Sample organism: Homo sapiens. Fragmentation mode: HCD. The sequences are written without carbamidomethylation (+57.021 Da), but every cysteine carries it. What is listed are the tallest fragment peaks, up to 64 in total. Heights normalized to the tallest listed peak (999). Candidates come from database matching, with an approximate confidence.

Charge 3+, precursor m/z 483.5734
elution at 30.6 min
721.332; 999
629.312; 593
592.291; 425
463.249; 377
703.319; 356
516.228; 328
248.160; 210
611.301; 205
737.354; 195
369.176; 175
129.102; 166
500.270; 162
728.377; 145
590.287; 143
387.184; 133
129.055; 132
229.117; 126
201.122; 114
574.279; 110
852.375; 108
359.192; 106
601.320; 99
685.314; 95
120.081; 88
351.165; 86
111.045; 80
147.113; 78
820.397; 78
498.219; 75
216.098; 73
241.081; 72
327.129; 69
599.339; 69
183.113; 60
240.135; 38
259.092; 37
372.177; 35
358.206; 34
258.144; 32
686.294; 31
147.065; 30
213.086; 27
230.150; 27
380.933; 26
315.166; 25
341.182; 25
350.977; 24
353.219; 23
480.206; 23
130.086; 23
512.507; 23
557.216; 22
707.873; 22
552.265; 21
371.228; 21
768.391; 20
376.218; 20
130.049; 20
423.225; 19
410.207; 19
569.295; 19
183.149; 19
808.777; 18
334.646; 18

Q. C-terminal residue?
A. Lysine (K)

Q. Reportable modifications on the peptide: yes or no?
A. Yes, this peptide has acetylation on the N-terminus.

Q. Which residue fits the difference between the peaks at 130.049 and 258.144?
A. The difference is 128.095, which corresponds to lysine (K), residue mass 128.095.

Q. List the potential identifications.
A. [Acetyl]-SKEELVEESQTK
Est. probability: 99%
Lower-ranked matches: -

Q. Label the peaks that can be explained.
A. 129.102: y1-H2O | 130.049: b1 | 130.086: y1-NH3 | 147.113: y1 | 201.122: internal-VE-CO | 216.098: internal-SQ | 229.117: internal-VE | 230.150: a2 | 240.135: b2-H2O | 241.081: internal-EE-H2O | 248.160: y2 | 258.144: b2 | 259.092: internal-EE | 358.206: y3-H2O | 359.192: a3 | 369.176: b3-H2O | 372.177: internal-EEL | 376.218: y3 | 387.184: b3 | 463.249: y4 | 498.219: b4-H2O | 500.270: internal-KEEL | 516.228: b4 | 574.279: y5-H2O | 592.291: y5 | 601.320: a5 | 611.301: b5-H2O | 629.312: b5 | 703.319: y6-H2O | 721.332: y6 | 728.377: b6 | 820.397: y7

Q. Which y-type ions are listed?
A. y1, y2, y3, y4, y5, y6 and y7.

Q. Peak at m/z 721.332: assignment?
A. You are looking at y6 at m/z 721.332, which corresponds to the last 6 residues (EESQTK), charge 1+.

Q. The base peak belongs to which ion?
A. Peak m/z 721.332 -> y6: the last 6 residues (EESQTK), charge 1+.